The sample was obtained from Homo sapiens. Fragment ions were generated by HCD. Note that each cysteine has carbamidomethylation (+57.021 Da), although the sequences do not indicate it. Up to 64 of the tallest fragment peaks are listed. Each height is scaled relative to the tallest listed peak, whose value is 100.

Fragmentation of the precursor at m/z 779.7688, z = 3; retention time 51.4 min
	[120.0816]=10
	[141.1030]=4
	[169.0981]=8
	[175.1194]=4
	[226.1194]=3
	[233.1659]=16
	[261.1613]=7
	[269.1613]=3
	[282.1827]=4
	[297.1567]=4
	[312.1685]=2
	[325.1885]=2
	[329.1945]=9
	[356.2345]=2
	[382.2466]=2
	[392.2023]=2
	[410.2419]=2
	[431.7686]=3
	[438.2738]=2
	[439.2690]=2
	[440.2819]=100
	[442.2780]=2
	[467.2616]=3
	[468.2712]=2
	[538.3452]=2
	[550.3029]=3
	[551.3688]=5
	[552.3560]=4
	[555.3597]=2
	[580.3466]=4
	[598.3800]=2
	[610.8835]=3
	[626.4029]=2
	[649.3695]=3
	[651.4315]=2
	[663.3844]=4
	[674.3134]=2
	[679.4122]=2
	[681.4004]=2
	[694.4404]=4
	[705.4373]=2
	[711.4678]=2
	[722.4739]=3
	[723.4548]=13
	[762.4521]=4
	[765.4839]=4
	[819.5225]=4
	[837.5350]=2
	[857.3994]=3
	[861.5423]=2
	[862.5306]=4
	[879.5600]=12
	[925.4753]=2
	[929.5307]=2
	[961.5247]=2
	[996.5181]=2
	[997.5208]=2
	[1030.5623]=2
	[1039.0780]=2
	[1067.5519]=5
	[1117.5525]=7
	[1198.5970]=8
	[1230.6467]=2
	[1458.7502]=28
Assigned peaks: 175.1194 (y1+ +R); 329.1945 (y3+ +PG); 598.3800 (y5+ +LR); 711.4678 (y6+ +I); 356.2345 (y6++); 879.5600 (y8+ +PA); 440.2819 (y8++); 610.8835 (y11++ +IID); 649.3695 (y18+++); 1039.0780 (y19++ +M); 261.1613 (b2+ +FI); 392.2023 (b3+ +M); 1117.5525 (b10+); 1230.6467 (b11+ +I); 1458.7502 (b13+ +ID); 312.1685 (y3-NH3+); 468.2712 (y4-NH3+); 694.4404 (y6-NH3+); 765.4839 (y7-NH3+); 862.5306 (y8-NH3+); 431.7686 (y8-NH3++); 929.5307 (y17-NH3++); 1030.5623 (y19-NH3++); 233.1659 (a2+); 141.1030 (internal PA-CO); 169.0981 (internal PA); 282.1827 (internal PAI); 551.3688 (internal PAILR); 120.0816 (Imm-F)
Best match: FIMAATNRPDIIDPAILRPGR
Chance of being right: 0.90
Other contenders: -
Formula: C104H173N31O28S
Theoretical neutral mass: 2336.2787 Da
Error: +2.5 ppm
Matched intensity: 70%
Cleavages seen: 9 of 20
Source protein: Nuclear valosin-containing protein-like (NVL, O15381)
Residues the ladder does not order: F1-I2, A4-D10, I12-D13, P14-A15, L17-R18, P19-G20